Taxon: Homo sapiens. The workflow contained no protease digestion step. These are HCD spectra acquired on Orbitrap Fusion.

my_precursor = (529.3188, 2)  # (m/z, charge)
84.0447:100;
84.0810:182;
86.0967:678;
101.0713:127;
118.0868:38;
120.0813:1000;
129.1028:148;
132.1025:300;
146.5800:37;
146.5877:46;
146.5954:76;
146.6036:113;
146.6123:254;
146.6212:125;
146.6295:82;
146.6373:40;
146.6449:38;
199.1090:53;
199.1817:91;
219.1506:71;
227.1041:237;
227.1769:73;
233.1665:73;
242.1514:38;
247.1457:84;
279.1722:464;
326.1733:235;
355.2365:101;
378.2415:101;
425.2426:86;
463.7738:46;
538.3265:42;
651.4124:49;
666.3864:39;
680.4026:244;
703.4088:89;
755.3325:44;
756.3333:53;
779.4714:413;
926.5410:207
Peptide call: LLQPEVVFI 0.99
Monoisotopic mass: 1056.6219 Da | Bonds covered: 5 of 8 | Measured neutral mass: 1056.623 Da | Stretches of unproven order: P4-V6
Peak identities:
mz,ion
84.0447,Imm-E-H2O
86.0967,Imm-L/I
101.0713,Imm-Q
120.0813,Imm-F
132.1025,y1
199.1090,int(PE-CO)
199.1817,a2
219.1506,int(VF-CO)
227.1041,int(PE)
227.1769,b2
242.1514,int(LQ)
247.1457,int(VF)
279.1722,y2
326.1733,int(PEV)
355.2365,b3
378.2415,y3
425.2426,int(PEVV)
680.4026,b6
703.4088,y6
779.4714,b7
926.5410,b8